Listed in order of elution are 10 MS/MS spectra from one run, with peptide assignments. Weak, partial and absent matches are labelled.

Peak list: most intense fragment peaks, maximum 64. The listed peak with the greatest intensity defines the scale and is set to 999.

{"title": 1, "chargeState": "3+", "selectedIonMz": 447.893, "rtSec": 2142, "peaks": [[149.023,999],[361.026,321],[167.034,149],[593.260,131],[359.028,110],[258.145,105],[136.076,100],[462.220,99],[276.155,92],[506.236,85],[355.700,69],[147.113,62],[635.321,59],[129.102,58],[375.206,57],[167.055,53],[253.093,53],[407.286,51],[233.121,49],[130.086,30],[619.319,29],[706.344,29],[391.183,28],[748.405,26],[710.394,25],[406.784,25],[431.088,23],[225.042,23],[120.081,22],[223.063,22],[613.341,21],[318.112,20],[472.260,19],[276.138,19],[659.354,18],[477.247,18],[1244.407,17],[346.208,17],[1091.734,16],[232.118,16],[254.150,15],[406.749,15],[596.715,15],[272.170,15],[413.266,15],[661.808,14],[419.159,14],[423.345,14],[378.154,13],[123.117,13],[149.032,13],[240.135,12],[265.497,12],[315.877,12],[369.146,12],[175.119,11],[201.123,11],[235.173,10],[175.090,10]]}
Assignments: y(1) +K 147.113; y(2) +E 276.155; y(3) +D 391.183; y(4) +A 462.220; y(5) +M 593.260; y(6) +L 706.344; b(2) +M[Oxidation]K 276.138; b(3) +V 375.206; b(4) +P 472.260; b(5) +Y 635.321; b(6) +L 748.405; y(1)-18 129.102; y(1)-17 130.086; y(2)-18 258.145; int MAD 318.112; Y immonium 136.076
Proposed peptides: {"M[Oxidation]KVPYLMADEK via the M+1 peak": "99%"}
Molecular formula: C59H97N13O18S2
Bond coverage: 9 of 10

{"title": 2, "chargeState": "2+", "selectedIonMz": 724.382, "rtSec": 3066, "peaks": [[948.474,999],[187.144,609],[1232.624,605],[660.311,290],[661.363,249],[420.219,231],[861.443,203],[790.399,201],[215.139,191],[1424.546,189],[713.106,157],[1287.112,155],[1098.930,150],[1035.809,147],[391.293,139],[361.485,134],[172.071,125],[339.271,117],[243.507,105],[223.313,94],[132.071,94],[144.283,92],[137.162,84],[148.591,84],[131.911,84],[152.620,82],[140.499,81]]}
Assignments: y(4) 420.219; y(6) +LQ 661.363; y(7) +E 790.399; y(8) +A 861.443; y(9) +S 948.474; y(12) +GNL 1232.624; b(2) +TI 215.139; a(2) 187.144; int GN 172.071
Proposed peptides: {"TIGNLSAELQSSAR via the M+1 peak": "90%"}
Molecular formula: C59H103N19O23
Bond coverage: 6 of 13

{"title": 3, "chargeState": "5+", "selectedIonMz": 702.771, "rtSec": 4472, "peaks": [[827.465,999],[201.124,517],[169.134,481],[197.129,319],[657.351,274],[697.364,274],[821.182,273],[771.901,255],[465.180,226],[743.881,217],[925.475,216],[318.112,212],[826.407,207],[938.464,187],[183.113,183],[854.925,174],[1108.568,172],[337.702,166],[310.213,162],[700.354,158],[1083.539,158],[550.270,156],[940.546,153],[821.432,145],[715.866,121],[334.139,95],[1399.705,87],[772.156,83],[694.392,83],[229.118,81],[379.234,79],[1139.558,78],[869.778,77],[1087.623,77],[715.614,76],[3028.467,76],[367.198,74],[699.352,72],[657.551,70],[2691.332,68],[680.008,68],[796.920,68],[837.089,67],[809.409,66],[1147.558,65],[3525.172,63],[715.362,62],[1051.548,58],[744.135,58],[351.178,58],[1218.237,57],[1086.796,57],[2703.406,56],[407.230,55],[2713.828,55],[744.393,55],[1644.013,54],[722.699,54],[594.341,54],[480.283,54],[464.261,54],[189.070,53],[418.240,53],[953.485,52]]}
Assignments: y(4) 418.240; y(6) +YI 694.392; y(7) +D 809.409; y(8) +E 938.464; y(9) +L 1051.548; y(10) +G 1108.568; y(13) +PGH 1399.705; y(13)^2 700.354; y(16)^2 +HTA 854.925; y(23)^2 1147.558; y(26)^3 +VTL 869.778; y(29)^3 +GGH 953.485; b(2) +EV 229.118; b(4)-18 407.230; a(2) 201.124; int PVI 310.213; int GGHV 351.178
Proposed peptides: {"EVPVILGGHVTLEAGTGAVHTAPGHGLEDYIVGSR via the M+1 peak": "90%"}
Molecular formula: C155H246N44O49
Bond coverage: 12 of 34

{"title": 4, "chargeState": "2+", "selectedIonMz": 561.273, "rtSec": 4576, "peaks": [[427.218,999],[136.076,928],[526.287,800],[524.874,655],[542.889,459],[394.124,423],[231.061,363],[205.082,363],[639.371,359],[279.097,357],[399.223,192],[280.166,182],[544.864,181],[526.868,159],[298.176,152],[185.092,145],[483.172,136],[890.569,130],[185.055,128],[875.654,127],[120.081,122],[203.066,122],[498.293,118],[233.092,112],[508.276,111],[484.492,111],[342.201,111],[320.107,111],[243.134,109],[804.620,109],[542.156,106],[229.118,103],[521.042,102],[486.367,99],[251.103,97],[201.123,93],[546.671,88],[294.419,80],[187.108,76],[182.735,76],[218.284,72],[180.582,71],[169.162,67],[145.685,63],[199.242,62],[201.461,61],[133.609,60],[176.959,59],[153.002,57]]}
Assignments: y(2) +DA 205.082; y(3) +D 320.107; y(4) +Y 483.172; b(2) +PS 185.092; b(3) +L 298.176; b(4) +E 427.218; b(5) +V 526.287; b(6) +I 639.371; b(3)-18 280.166; b(5)-18 508.276; a(4) 399.223; a(5) 498.293; int SL 201.123; int DD-28 203.066; int EV 229.118; int DD 231.061; int LE 243.134; int YD-28 251.103; int YD 279.097; int LEV 342.201; int YDD 394.124; Y immonium 136.076
Proposed peptides: {"PSLEVIYDDA": "99%"}
Molecular formula: C50H76N10O19
Bond coverage: 7 of 9

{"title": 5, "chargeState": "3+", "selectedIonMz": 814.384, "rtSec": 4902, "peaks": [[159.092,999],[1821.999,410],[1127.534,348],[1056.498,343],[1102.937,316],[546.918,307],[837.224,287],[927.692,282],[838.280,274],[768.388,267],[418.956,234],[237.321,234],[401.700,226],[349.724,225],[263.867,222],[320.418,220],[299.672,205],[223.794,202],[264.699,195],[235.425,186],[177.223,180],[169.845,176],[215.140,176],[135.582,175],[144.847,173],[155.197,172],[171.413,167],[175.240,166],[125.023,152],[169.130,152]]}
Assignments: b(9) 1056.498; b(10) +A 1127.534; W immonium 159.092
Proposed peptides: {"VDNIYHAGWAWAGDTPFQYTK via the M+1 peak": "60%"}

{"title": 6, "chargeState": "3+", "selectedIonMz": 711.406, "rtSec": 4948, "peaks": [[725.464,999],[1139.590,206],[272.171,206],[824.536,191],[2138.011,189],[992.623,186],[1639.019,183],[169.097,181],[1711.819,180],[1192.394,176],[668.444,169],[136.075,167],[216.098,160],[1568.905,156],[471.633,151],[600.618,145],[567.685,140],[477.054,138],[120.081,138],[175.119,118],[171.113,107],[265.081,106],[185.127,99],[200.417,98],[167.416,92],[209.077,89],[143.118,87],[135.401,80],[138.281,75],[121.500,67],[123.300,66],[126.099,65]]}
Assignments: y(1) +R 175.119; y(6) 668.444; y(7) +G 725.464; y(8) +V 824.536; y(10) +PA 992.623; b(3) +SGA 216.098; b(12) 1139.590; int AV-28 143.118; int PA 169.097; int AV 171.113; F immonium 120.081
Proposed peptides: {"SGAAAVLVHEGFPAVGGPLLIR via the M+1 peak": "90%"}
Molecular formula: C98H159N27O26
Bond coverage: 6 of 21

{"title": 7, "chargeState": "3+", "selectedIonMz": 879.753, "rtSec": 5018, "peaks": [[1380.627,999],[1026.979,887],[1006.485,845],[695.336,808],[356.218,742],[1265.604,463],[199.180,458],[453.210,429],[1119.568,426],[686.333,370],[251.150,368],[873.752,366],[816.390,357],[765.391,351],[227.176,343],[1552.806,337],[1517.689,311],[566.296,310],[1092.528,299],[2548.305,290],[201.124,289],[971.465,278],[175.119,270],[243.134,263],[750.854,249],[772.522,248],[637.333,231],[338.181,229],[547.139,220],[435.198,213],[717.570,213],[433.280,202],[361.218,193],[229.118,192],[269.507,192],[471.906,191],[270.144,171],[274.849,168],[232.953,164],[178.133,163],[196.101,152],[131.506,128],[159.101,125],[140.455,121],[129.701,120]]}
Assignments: y(1) +R 175.119; y(3) +VS 361.218; y(5) +EF 637.333; y(6) +Q 765.391; y(10) 1265.604; y(11) +D 1380.627; y(12) +H 1517.689; y(16)^2 971.465; y(18)^2 +IE 1092.528; b(2) +DL 229.118; b(4) +SH 453.210; b(5) +I 566.296; b(6) +E 695.336; b(9) +PVD 1006.485; b(10) +L 1119.568; b(12)^2 +HD 686.333; b(13)^2 +E 750.854; y(17)-18^2 1026.979; b(4)-18 435.198; a(2) 201.124; precursor-17^3 873.752; int IE 243.134; int HI 251.150; int LSH 338.181
Proposed peptides: {"DLSHIEPVDLHDEEEIQEFVSR via the M+1 peak": "99%"}
Molecular formula: C114H174N30O42
Bond coverage: 13 of 21

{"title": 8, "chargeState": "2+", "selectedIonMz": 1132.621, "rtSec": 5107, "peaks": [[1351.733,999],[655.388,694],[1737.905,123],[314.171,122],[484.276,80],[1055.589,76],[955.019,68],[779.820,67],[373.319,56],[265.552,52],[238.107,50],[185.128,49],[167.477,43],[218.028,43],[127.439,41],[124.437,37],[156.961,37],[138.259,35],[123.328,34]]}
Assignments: y(6) 655.388; y(10) 1055.589; y(13) +PAQ 1351.733; y(17) 1737.905; b(3) +ELA 314.171; int LA 185.128
Proposed peptides: {"ELAIVADSLPAQETAVPLAQAR via the M+1 peak": "60%"}

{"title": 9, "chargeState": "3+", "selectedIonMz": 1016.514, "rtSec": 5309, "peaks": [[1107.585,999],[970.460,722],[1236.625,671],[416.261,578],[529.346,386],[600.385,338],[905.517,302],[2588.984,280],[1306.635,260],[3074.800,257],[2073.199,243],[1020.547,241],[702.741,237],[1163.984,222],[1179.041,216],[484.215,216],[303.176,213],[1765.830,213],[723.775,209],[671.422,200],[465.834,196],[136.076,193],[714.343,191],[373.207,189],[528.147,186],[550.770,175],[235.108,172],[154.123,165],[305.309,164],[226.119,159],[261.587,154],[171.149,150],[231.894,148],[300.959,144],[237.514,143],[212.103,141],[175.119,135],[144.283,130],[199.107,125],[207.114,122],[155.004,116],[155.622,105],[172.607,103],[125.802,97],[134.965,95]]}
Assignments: y(1) +R 175.119; y(2) +Q 303.176; y(3) +L 416.261; y(4) +L 529.346; y(5) +A 600.385; y(6) +A 671.422; y(8) +SF 905.517; y(9) +D 1020.547; y(10) +S 1107.585; y(11) +E 1236.625; b(7) 714.343; b(10) +AGQ 970.460; b(3)-18 226.119; int SF-28 207.114; int SF 235.108
Proposed peptides: {"AATDIQNAGQPQTQTATLESDSFAALLQR via the M+1 peak": "90%"}
Molecular formula: C128H208N38O48
Bond coverage: 12 of 28

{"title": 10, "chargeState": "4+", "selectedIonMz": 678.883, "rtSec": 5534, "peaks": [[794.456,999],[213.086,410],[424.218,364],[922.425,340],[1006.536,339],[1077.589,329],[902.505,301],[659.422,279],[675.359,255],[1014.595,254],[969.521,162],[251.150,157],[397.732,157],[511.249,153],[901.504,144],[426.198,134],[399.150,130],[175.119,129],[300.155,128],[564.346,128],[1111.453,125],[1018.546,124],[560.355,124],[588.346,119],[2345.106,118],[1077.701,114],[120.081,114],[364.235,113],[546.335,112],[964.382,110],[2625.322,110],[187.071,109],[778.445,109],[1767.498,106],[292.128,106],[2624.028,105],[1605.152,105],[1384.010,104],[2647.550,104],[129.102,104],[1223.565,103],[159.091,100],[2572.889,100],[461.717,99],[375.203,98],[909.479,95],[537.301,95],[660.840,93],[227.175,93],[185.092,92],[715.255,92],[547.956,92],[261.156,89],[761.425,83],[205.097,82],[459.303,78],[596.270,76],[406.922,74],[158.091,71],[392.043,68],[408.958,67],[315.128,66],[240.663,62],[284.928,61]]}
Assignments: y(4) 459.303; y(5) +E 588.346; y(8) +AEI 901.504; y(9) +L 1014.595; y(20)^2 969.521; b(2) +HI 251.150; b(3) +L 364.235; y(1)-18 129.102; b(5)-18 560.355; b(6)-18 659.422; y(8) 13C 902.505
Proposed peptides: {"HILLTVPPDADAAAAAAVLAEIEGVRK via the M+1 peak": "90%"}
Molecular formula: C121H203N33O37
Bond coverage: 7 of 26

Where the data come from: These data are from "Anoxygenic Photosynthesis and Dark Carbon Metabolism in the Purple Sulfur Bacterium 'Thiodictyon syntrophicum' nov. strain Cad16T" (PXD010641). Sample species: Candidatus Thiodictyon syntrophicum str. Cad16. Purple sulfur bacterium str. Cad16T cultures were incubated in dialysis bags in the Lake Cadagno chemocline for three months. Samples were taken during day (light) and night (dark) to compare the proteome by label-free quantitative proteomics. The sample: strain: Cad16T; genome: GCA_002813775.1; material: cells from in situ dialysis bag culture; medium: autotrophic Pfennig's medium II; setting: Lake Cadagno chemocline, in situ. Proteolysis: trypsin. Instrument and fragmentation method: Q Exactive, HCD.